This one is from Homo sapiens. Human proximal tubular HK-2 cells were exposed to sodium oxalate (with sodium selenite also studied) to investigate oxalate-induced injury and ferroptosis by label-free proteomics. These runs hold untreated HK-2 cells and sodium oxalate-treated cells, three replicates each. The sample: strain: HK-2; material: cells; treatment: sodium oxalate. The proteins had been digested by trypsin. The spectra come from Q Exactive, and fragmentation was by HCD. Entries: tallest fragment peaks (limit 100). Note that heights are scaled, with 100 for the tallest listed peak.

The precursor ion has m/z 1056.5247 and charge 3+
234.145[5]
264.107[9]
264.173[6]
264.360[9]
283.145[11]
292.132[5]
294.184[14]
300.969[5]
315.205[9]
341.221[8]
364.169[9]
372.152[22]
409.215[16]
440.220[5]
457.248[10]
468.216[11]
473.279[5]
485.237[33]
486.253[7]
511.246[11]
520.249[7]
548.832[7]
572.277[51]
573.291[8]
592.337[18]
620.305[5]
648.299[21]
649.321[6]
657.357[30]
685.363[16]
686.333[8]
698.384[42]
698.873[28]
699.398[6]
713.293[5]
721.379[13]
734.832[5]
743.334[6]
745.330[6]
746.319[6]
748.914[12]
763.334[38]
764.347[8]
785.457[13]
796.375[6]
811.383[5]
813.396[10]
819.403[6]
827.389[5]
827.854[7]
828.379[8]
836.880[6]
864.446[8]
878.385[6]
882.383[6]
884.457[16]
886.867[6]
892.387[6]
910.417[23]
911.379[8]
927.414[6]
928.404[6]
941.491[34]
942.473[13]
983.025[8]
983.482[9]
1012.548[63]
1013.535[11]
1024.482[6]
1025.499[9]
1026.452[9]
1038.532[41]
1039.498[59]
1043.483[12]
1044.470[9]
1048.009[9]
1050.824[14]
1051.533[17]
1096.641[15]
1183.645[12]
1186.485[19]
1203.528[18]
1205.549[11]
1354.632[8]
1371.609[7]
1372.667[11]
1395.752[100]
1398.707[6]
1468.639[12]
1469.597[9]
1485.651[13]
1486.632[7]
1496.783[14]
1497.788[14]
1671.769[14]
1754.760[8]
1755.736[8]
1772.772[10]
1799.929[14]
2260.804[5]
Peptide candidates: {"QYVETHGEVC(cam)PANWTPDSPTIKPSPAASK": "99%"}
Formula: C139H211N37O46S
Calculated monoisotopic mass: 3166.5030 Da
Bond coverage: 14 of 28
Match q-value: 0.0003
From protein: Thioredoxin-dependent peroxide reductase, mitochondrial (PRDX3, P30048)
Protein positions: 220-248
Organism: Homo sapiens
Termini: one end was not made by the enzyme
Order not shown by the fragments: Q1-Y2, V3-E4, T5-V9, P11-A12, P16-D17, P19-I21, P23-S24, P25-A27, S28-K29
Fragment assignments:
y2 234.145
b2 292.132
y5 473.279
b4 520.249
y11^2+ 548.832
y12^2+ 592.337
y7 657.357
y14^2+ 698.384
b13^2+ 743.334
y15^2+ 748.914
y8 785.457
b14-17^2+ 827.854
b15-17^2+ 878.385
y19^2+ 983.025
b9-17 1026.452
b9 1043.483
prec-17^3+ 1050.824
y11 1096.641
y12 1183.645
b10-17 1186.485
b10 1203.528
b12 1371.609
y14 1395.752
b13-17 1468.639
b13 1485.651
y15 1496.783
y15 isotope 1497.788
b15-18 1754.760
b15-17 1755.736
b15 1772.772